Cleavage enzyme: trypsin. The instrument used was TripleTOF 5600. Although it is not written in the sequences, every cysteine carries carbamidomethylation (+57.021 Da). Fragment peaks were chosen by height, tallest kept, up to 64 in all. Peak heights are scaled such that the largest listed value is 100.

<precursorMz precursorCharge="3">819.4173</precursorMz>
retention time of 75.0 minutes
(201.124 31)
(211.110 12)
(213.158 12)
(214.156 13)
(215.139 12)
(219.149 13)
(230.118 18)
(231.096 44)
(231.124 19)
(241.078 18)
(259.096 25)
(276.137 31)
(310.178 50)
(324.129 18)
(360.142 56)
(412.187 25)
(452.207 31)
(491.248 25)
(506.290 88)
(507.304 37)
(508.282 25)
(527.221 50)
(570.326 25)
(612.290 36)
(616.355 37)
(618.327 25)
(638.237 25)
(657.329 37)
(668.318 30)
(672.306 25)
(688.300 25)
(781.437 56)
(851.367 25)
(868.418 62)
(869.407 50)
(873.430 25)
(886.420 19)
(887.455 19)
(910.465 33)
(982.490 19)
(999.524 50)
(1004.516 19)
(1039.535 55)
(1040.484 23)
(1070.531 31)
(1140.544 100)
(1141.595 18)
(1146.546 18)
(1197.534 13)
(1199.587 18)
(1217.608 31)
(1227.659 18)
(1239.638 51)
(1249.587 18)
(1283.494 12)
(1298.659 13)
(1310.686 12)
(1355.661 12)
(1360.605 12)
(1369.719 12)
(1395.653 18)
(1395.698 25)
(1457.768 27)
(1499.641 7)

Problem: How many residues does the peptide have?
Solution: Its length is 21 residues.

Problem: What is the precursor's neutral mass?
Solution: The neutral mass is 2455.230 Da, from (m/z − 1.00728) × 3.

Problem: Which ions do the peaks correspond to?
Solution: 310.178 y2, 506.290 y4, 781.437 y6, 910.465 y7, 1140.544 y9, 1239.638 y10, 1310.686 y11, 201.124 b2, 657.329 b6, 886.420 b8, 999.524 b9, 1217.608 b11, 412.187 b4-H2O, 868.418 b8-H2O, 869.407 b8-NH3, 982.490 b9-NH3, 1199.587 b11-H2O, 1298.659 b12-H2O, 215.139 int TI, 276.137 int FQ, 360.142 int TEE

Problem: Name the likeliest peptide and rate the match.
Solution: LSDNNIQTIFAVTEEFQPVYK (prob. 0.99)